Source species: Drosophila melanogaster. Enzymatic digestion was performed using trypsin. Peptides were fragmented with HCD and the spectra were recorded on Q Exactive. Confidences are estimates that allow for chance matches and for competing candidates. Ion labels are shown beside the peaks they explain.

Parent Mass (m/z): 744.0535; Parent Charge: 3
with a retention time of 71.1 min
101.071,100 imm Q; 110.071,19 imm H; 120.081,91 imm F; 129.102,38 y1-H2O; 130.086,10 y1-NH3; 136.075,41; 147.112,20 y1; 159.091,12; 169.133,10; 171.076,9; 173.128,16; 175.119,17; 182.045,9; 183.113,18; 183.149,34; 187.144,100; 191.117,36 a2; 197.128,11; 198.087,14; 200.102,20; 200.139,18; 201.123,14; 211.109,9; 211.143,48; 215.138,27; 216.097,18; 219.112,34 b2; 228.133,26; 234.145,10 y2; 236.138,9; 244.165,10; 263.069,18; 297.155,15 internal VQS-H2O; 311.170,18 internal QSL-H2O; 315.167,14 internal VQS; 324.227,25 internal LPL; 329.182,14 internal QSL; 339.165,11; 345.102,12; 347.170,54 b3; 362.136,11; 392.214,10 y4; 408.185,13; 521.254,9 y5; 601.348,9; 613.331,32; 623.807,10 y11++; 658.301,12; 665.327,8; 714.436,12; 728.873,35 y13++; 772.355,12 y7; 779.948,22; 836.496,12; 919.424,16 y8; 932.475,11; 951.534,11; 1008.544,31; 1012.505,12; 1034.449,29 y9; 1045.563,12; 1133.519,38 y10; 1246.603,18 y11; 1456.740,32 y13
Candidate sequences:
#1 FAQVQSLPLIVDFNHESASK: 0.99
Mods: none; Elemental formula: C101H156N26O31; Explained intensity: 49%; Bond coverage: 12 of 19; Source protein: Protein disulfide-isomerase (Pdi, P54399); Taxon: Drosophila melanogaster; Neutral mass: 2229.139 Da; Residues the ladder does not order: F1-A2, V4-L7, P8-L9, N14-H15, S17-A18